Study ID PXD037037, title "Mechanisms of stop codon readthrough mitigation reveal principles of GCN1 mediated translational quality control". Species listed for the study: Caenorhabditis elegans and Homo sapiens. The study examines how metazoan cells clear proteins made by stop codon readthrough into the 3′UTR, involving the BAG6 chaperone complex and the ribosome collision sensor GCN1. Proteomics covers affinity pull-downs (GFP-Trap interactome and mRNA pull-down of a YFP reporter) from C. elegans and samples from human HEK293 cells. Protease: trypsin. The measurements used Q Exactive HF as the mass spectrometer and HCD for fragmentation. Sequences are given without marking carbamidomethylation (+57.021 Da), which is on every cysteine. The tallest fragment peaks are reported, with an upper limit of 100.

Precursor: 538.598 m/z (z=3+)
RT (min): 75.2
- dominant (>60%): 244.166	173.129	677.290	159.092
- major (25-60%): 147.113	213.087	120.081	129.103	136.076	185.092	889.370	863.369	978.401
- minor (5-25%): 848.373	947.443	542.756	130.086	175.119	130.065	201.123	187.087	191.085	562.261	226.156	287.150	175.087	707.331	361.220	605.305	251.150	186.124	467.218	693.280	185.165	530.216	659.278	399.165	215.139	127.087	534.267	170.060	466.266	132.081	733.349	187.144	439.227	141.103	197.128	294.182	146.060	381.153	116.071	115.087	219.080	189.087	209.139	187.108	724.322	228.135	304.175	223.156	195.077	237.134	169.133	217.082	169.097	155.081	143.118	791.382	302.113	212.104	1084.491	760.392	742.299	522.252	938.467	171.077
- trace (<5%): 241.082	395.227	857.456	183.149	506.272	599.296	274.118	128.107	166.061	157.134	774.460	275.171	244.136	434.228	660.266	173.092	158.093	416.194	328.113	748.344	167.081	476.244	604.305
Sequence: SLTDLHVDEQDSVR (prob. 99%)
Elemental formula: C66H108N20O27
Calculated mass: 1612.7693 Da
Share of listed intensity explained: 19%
Protein: Probable serine/threonine-protein phosphatase PP2A regulatory subunit (paa-1, Q09543)
Protein positions: 210-223
Taxon: Caenorhabditis elegans
Measured neutral mass: 1612.772 Da
Specificity: one end was not made by the enzyme
Residues the ladder does not order: S1-L2, T3-D4, S12-V13
Peaks accounted for:
158.093 y1-NH3
173.129 a2
175.119 y1
201.123 b2
361.220 y3
476.244 y4
542.756 y9²⁺
599.296 y10²⁺
604.305 y5
707.331 y12²⁺
733.349 y6
848.373 y7
947.443 y8
1084.491 y9